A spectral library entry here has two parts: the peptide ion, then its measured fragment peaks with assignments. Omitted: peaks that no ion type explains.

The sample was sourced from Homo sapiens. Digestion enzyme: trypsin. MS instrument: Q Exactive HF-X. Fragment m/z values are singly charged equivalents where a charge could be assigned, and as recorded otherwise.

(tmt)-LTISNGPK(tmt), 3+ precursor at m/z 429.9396
* Mz:230.171; abundance:100; label:cleaved tag
* Mz:237.168; abundance:16; label:y2^2
* Mz:315.260; abundance:32; label:a1
* Mz:343.255; abundance:94; label:b1
* Mz:376.277; abundance:44; label:y1
* Mz:426.293; abundance:6; label:b2-18
* Mz:444.303; abundance:37; label:b2
* Mz:473.330; abundance:18; label:y2
* Mz:529.392; abundance:5; label:a3
* Mz:530.351; abundance:7; label:y3
* Mz:557.387; abundance:8; label:b3
* Mz:626.409; abundance:6; label:b4-18
* Mz:627.370; abundance:5; label:y4-17
Confidence in the match: 0.99

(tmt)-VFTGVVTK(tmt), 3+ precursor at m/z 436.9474
* Mz:120.081; abundance:10; label:immonium F
* Mz:173.129; abundance:5; label:int. VT-28
* Mz:201.124; abundance:4; label:int. VT
* Mz:230.162; abundance:2; label:y2-18^2
* Mz:230.171; abundance:40; label:cleaved tag
* Mz:239.166; abundance:3; label:y2^2
* Mz:279.695; abundance:1; label:y3-18^2
* Mz:301.245; abundance:16; label:a1
* Mz:329.240; abundance:40; label:b1
* Mz:359.251; abundance:1; label:y1-17
* Mz:376.277; abundance:58; label:y1
* Mz:448.313; abundance:4; label:a2
* Mz:459.315; abundance:3; label:y2-18
* Mz:476.308; abundance:18; label:b2
* Mz:477.325; abundance:100; label:y2
* Mz:549.362; abundance:4; label:a3
* Mz:558.383; abundance:5; label:y3-18
* Mz:559.346; abundance:20; label:b3-18
* Mz:576.394; abundance:29; label:y3
* Mz:577.357; abundance:24; label:b3
* Mz:606.384; abundance:6; label:a4
* Mz:616.368; abundance:13; label:b4-18
* Mz:634.378; abundance:100; label:b4
* Mz:705.452; abundance:23; label:a5
* Mz:733.447; abundance:26; label:b5
* Mz:832.517; abundance:1; label:b6
Confidence in the match: 0.99

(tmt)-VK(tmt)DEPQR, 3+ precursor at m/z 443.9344
* Mz:102.055; abundance:2; label:immonium E
* Mz:112.087; abundance:5; label:immonium R-17
* Mz:158.093; abundance:7; label:y1-17
* Mz:175.119; abundance:44; label:y1
* Mz:198.124; abundance:1; label:int. PQ-28
* Mz:226.119; abundance:7; label:int. PQ
* Mz:230.171; abundance:25; label:cleaved tag
* Mz:286.152; abundance:3; label:y2-17
* Mz:301.244; abundance:5; label:a1
* Mz:303.178; abundance:2; label:y2
* Mz:329.239; abundance:6; label:b1
* Mz:383.205; abundance:9; label:y3-17
* Mz:400.232; abundance:41; label:y3
* Mz:438.262; abundance:1; label:precursor-17^3
* Mz:473.292; abundance:3; label:int. K(tmt)D
* Mz:511.263; abundance:6; label:y4-18
* Mz:529.274; abundance:30; label:y4
* Mz:644.304; abundance:2; label:y5
* Mz:686.497; abundance:7; label:b2
* Mz:801.526; abundance:89; label:b3
* Mz:902.573; abundance:20; label:a4
* Mz:912.557; abundance:6; label:b4-18
* Mz:930.568; abundance:60; label:b4
* Mz:1001.561; abundance:9; label:y6
* Mz:1027.620; abundance:6; label:b5
* Mz:1127.684; abundance:9; label:a6
* Mz:1155.689; abundance:6; label:b6
* Mz:1329.792; abundance:100; label:precursor
Confidence in the match: 0.99

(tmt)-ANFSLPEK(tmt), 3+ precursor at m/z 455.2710
* Mz:120.081; abundance:34; label:immonium F
* Mz:199.108; abundance:12; label:int. PE-28
* Mz:227.103; abundance:4; label:int. PE
* Mz:230.171; abundance:31; label:cleaved tag
* Mz:273.213; abundance:6; label:a1
* Mz:301.208; abundance:17; label:b1
* Mz:359.251; abundance:1; label:y1-17
* Mz:376.277; abundance:58; label:y1
* Mz:387.257; abundance:6; label:a2
* Mz:415.252; abundance:64; label:b2
* Mz:445.245; abundance:2; label:int. FSLP
* Mz:487.309; abundance:8; label:y2-18
* Mz:505.320; abundance:60; label:y2
* Mz:534.326; abundance:29; label:a3
* Mz:562.321; abundance:45; label:b3
* Mz:584.363; abundance:4; label:y3-18
* Mz:602.373; abundance:100; label:y3
* Mz:621.358; abundance:18; label:a4
* Mz:631.343; abundance:45; label:b4-18
* Mz:649.353; abundance:47; label:b4
* Mz:715.459; abundance:1; label:y4
* Mz:734.442; abundance:5; label:a5
* Mz:744.427; abundance:1; label:b5-18
* Mz:762.437; abundance:3; label:b5
Confidence in the match: 0.99

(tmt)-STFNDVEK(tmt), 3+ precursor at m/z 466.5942
* Mz:102.055; abundance:5; label:immonium E
* Mz:120.081; abundance:47; label:immonium F
* Mz:230.171; abundance:100; label:cleaved tag
* Mz:244.158; abundance:8; label:y2-18^2
* Mz:317.203; abundance:9; label:b1
* Mz:376.277; abundance:39; label:y1
* Mz:390.256; abundance:5; label:a2
* Mz:418.252; abundance:15; label:b2
* Mz:487.309; abundance:17; label:y2-18
* Mz:505.320; abundance:48; label:y2
* Mz:565.321; abundance:12; label:b3
* Mz:604.389; abundance:9; label:y3
* Mz:679.364; abundance:6; label:b4
* Mz:794.391; abundance:38; label:b5
Confidence in the match: 0.99

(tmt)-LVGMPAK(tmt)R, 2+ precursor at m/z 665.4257
* Mz:112.087; abundance:2; label:immonium R-17
* Mz:158.093; abundance:4; label:y1-17
* Mz:175.119; abundance:19; label:y1
* Mz:230.171; abundance:47; label:cleaved tag
* Mz:315.260; abundance:13; label:a1
* Mz:343.255; abundance:23; label:b1
* Mz:414.329; abundance:2; label:a2
* Mz:442.324; abundance:8; label:b2
* Mz:499.345; abundance:8; label:b3
* Mz:683.442; abundance:6; label:y4-17
* Mz:700.469; abundance:7; label:y4
* Mz:871.505; abundance:3; label:y6-17
* Mz:888.532; abundance:11; label:y6
* Mz:970.573; abundance:4; label:y7-17
* Mz:987.601; abundance:14; label:y7
* Mz:1329.849; abundance:100; label:precursor
Confidence in the match: 0.99